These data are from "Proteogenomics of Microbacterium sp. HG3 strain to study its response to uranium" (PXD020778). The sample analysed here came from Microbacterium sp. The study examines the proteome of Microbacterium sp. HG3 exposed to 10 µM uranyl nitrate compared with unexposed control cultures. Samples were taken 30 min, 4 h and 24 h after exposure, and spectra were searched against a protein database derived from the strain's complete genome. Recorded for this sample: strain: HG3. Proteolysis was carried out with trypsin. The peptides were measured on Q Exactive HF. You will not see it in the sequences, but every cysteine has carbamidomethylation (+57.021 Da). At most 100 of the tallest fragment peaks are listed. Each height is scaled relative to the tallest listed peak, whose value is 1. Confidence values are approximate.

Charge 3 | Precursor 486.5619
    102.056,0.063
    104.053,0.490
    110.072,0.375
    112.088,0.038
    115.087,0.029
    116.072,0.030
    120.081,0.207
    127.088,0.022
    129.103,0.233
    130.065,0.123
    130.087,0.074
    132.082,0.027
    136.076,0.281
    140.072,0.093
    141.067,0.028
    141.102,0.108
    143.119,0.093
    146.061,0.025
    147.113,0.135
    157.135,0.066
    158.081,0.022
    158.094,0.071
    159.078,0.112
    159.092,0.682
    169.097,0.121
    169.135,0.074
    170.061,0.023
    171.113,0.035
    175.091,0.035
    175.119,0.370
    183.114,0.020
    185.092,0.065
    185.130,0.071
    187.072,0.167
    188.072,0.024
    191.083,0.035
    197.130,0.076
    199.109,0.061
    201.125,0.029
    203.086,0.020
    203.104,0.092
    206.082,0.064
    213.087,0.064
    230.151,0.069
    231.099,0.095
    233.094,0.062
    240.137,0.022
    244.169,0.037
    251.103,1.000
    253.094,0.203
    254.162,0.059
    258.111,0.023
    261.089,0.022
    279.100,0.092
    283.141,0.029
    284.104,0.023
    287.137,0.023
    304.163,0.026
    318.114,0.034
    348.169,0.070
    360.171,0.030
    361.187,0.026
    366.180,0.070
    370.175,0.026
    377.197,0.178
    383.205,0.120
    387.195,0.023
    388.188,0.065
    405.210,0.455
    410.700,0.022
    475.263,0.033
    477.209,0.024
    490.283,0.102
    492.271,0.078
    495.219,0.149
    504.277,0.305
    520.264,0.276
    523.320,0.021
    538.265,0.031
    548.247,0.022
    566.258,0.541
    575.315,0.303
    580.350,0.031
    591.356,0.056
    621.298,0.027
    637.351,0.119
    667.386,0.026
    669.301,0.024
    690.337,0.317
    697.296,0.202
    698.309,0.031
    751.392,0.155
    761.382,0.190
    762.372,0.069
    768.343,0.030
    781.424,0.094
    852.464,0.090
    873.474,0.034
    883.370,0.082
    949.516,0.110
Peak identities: y_1 (175.119), y_2 (304.163), y_3 (405.210), y_3^2+ (203.104), y_4 (504.277), y_5 (575.315), y_6 (690.337), y_7 (761.382), b_2 (253.094), b_3 (366.180), b_4 (495.219), b_5 (566.258), b_6 (697.296), b_7 (768.343), b_8 (883.370), y_1-NH3 (158.094), y_2-NH3 (287.137), y_3-H2O (387.195), y_3-NH3 (388.188), b_3-H2O (348.169), b_4-H2O (477.209), b_5-H2O (548.247), a_5 (538.265), a_6 (669.301), int. ADA (258.111), int. MAD (318.114), imm E (102.056), imm M (104.053), imm H (110.072), imm R-NH3 (112.088)
Potential peptides:
1. HDLEAMADAVTER	0.99
PTMs: none
Monoisotopic mass: 1456.6616 Da
Precursor mass error: +1.5 ppm
Matched intensity: 42%
Bonds covered: 11 of 12
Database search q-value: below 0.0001
Residues whose order the peaks leave open: H1-D2